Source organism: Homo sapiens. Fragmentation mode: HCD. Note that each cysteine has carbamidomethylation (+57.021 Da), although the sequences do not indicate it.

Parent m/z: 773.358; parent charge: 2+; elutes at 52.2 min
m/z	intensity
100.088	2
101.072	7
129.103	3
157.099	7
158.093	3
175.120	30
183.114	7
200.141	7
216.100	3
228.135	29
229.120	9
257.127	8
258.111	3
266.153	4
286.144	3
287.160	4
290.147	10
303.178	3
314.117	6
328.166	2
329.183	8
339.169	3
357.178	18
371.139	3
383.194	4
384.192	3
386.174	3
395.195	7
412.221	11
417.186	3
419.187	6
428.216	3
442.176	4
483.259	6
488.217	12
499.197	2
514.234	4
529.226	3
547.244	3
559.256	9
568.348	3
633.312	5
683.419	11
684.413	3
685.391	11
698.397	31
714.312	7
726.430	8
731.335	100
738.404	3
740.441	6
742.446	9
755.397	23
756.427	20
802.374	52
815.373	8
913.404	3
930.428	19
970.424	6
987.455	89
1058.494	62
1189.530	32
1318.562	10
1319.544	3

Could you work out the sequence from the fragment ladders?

A neutral mass of 1544.701 Da follows from the precursor at m/z 773.358 with charge 2+.

y-ion ladder, read starting at the C-terminus, from H2O plus a proton (19.018):
y1 175.120: +156.102 = R
y2 290.147: +115.027 = D
y3 419.187: +129.040 = E
y4 547.244: +128.057 = Q
y6 731.335: +184.091 = a gap that may be P + S (this step gives no order)
y7 802.374: +71.039 = A
y8 930.428: +128.054 = Q
y9 987.455: +57.027 = G
y10 1058.494: +71.039 = A
y11 1189.530: +131.036 = M
y12 1318.562: +129.032 = E
End of the y ladder to MH+: 227.15 = a gap that may be A + R, or K + V, or L/I + N, or Q + V (this step gives no order)

Reading the b ions from the N-terminus, with a proton (1.007) as the start:
b? 228.135: +227.128 = a gap that may be A + R, or L/I + N, or Q + V (this step gives no order)
b? 357.178: +129.043 = E
b? 488.217: +131.039 = M
b? 559.256: +71.039 = A
b? 815.373: +256.117 = perhaps Q + Q

These singly charged ions give only part of the sequence: <gap 227.128>EMAGQA<gap 184.091>QEDR.

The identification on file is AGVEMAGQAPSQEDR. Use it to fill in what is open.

227.128: AGV, 227.127 by calculation
184.091: PS, 184.085 by calculation
Total: 1544.689 Da calculated, 1544.701 Da from the precursor.

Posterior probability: 0.99
Interpreted peaks: [(101.07, "a2"), (129.10, "internal GV-CO"), (157.10, "internal GV"), (158.09, "y1-NH3"), (175.12, "y1"), (200.14, "a3"), (216.10, "internal SQ"), (228.14, "b3"), (229.12, "internal VE"), (257.13, "internal AGQ"), (258.11, "internal QE"), (290.15, "y2"), (329.18, "a4"), (339.17, "b4-H2O"), (357.18, "b4"), (384.19, "internal QAPS"), (419.19, "y3"), (488.22, "b5"), (547.24, "y4"), (559.26, "b6"), (714.31, "y6-NH3"), (731.34, "y6"), (802.37, "y7"), (815.37, "b9"), (913.40, "y8-NH3"), (930.43, "y8"), (970.42, "y9-NH3"), (987.46, "y9"), (1058.49, "y10"), (1189.53, "y11"), (1318.56, "y12")]